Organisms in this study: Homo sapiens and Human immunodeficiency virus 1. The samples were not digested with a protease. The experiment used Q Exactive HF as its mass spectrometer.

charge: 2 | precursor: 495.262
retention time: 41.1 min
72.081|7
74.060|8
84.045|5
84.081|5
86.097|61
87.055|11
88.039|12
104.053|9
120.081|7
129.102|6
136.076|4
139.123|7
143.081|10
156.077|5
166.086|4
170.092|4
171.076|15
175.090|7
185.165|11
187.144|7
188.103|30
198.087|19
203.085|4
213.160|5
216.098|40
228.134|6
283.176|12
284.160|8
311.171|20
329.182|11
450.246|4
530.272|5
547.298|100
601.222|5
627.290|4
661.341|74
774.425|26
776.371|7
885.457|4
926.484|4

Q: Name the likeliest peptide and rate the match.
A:
1) NTINPGARF	0.99

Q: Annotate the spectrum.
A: 166.086 [y1], 450.246 [y4], 547.298 [y5], 661.341 [y6], 774.425 [y7], 216.098 [b2], 329.182 [b3], 530.272 [y5-NH3], 198.087 [b2-H2O], 311.171 [b3-H2O], 87.055 [a1], 188.103 [a2], 228.134 [int. IN], 74.060 [Imm-T], 86.097 [Imm-L/I], 120.081 [Imm-F]